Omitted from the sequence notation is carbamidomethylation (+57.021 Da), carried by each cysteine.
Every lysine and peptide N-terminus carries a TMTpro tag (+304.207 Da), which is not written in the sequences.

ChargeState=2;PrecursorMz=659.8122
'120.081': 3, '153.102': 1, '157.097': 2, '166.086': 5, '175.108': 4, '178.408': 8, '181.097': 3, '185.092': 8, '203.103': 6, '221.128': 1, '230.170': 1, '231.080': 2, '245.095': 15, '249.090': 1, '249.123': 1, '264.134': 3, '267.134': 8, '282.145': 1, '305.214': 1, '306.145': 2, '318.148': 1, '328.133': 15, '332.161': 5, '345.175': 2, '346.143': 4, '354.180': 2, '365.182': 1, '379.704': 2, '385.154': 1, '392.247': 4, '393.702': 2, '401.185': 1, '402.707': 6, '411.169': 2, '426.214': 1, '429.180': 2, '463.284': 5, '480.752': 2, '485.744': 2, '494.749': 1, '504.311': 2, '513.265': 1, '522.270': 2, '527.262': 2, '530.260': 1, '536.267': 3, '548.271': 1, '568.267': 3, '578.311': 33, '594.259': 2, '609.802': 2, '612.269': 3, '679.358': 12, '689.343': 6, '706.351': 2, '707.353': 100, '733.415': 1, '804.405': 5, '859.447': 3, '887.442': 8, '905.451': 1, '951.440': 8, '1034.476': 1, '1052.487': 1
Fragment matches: imm F 120.081, y1 166.086, int. TT-CO 175.108, int. TT-H2O 185.092, int. TT 203.103, int. M(ox)T-H2O 231.080, int. PM(ox) 245.095, int. M(ox)T 249.090, y2-H2O 249.123, y2 267.134, tag ion 305.214, int. PM(ox)T-H2O 328.133, int. PM(ox)T 346.143, b1 392.247, b2 463.284, y5-CH4SO 548.271, b3 578.311, y5-H2O 594.259, y5 612.269, a4 679.358, b4-H2O 689.343, b4 707.353, b5 804.405, b6-CH4SO 887.442, b6 951.440, b7-H2O 1034.476, b7 1052.487
Peptide call: SADEPM(ox)TTF - 99%
Theoretical neutral mass: 1317.6083 Da | Share of listed intensity explained: 77% | Bond coverage: 8 of 8 | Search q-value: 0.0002

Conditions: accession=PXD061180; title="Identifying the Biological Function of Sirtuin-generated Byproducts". In terms of species, the sample is from Homo sapiens. Sample details: strain: HCT116; material: cell lysate; extract: soluble fraction after 48-58 °C heat gradient; multiplexed treatments: water control, O-acetyl-ADP-ribose, ADP-ribose, nicotinamide, NAD, AMP (1 mM each). The digesting enzyme was trypsin. Acquired on Orbitrap Fusion Lumos with HCD.